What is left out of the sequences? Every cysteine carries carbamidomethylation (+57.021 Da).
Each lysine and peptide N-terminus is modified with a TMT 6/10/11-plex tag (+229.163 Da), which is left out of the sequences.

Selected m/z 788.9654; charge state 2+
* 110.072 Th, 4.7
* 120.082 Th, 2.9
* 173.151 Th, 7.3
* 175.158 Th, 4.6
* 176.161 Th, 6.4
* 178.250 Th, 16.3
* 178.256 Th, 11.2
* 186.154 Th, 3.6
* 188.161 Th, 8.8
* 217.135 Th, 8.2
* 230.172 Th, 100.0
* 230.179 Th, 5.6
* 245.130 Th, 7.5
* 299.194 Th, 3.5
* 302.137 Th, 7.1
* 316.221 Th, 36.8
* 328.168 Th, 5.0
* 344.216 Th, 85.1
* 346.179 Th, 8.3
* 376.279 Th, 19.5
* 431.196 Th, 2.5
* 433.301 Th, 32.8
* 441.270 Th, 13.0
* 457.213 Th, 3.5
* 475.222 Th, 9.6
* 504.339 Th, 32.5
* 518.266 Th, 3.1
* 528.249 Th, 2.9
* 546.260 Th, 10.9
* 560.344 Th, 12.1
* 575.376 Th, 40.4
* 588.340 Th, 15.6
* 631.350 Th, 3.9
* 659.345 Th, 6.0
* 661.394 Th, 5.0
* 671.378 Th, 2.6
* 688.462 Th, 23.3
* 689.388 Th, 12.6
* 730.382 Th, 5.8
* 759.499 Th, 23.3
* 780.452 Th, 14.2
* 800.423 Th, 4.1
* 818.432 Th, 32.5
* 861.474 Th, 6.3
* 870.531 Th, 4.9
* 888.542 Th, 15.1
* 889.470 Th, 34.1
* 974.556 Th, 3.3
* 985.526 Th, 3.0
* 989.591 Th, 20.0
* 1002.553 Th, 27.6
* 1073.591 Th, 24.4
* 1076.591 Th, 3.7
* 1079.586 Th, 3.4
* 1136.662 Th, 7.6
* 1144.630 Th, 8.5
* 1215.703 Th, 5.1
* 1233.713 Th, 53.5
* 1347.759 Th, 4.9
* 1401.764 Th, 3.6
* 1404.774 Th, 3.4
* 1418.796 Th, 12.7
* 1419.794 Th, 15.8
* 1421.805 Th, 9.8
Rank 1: NPFTEALAAGK, secure, 99%
Chemical formula: C66[13C]8H119N15[15N]2O20
Calculated monoisotopic mass: 1575.9026 Da
Cleavages seen: 10 of 10
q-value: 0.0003
Peaks accounted for: 376.279 -> y1, 433.301 -> y2, 504.339 -> y3, 575.376 -> y4, 688.462 -> y5, 759.499 -> y6, 888.542 -> y7, 989.591 -> y8, 1136.662 -> y9, 1233.713 -> y10, 344.216 -> b1, 441.270 -> b2, 588.340 -> b3, 689.388 -> b4, 818.432 -> b5, 889.470 -> b6, 1002.553 -> b7, 1073.591 -> b8, 1144.630 -> b9, 870.531 -> y7-18, 1215.703 -> y10-18, 671.378 -> b4-18, 800.423 -> b5-18, 985.526 -> b7-17, 316.221 -> a1, 560.344 -> a3, 661.394 -> a4, 861.474 -> a6, 974.556 -> a7, 780.452 -> precursor-17^2+, 217.135 -> internal PF-28, 245.130 -> internal PF, 302.137 -> internal TEA, 328.168 -> internal PFT-18, 346.179 -> internal PFT, 475.222 -> internal PFTE, 546.260 -> internal PFTEA, 659.345 -> internal PFTEAL, 120.082 -> imm(F), 230.172 -> intact tag

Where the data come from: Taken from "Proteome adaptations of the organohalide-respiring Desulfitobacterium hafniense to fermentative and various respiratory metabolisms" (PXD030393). The sample material stems from Desulfitobacterium hafniense DCB-2. Recorded for this sample: strain: DCB-2; material: cells; extract: OFF-Gel peptide fraction; fraction: 05. Proteolysis was carried out with trypsin. Spectra from Orbitrap Fusion Lumos, fragmentation method HCD.